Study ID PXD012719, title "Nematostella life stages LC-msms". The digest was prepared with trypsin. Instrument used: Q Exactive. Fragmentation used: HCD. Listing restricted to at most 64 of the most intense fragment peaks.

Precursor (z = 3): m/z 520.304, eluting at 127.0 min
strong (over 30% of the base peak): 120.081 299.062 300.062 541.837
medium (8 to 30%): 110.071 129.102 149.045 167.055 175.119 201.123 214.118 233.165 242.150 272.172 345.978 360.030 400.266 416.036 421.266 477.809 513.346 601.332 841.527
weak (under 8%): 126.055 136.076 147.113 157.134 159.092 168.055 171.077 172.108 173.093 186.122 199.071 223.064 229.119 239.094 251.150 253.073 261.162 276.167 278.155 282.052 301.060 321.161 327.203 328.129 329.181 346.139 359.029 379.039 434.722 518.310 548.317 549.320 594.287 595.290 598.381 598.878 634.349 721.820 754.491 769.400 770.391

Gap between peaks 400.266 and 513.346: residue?
It works out to 113.080, which fits leucine or isoleucine (L/I) (residue mass 113.084).

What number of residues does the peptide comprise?
The peptide has 14 residues.

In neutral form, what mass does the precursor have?
A neutral mass of 1557.890 Da follows from (m/z − 1.00728) × 3.

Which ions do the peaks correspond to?
175.119	y1 +R
272.172	y2 +P
400.266	y3 +K
513.346	y4 +L
754.491	y6 +QL
841.527	y7 +S
421.266	y7++
477.809	y8++ +I
541.837	y10++ +GA
598.381	y11++ +I
199.071	b2-H2O
346.139	b3-H2O
242.150	int IGA
329.181	int ISQ
120.081	Imm-F
598.878	y11++ 13C

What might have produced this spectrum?
ESFIGAISQLLKPR
Posterior probability: 0.99
Alternative assignments: none

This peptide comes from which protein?
Ubiquinone biosynthesis O-methyltransferase, mitochondrial (NEMVEDRAFT_v1g205894, A7S2R8), residues 199 to 212.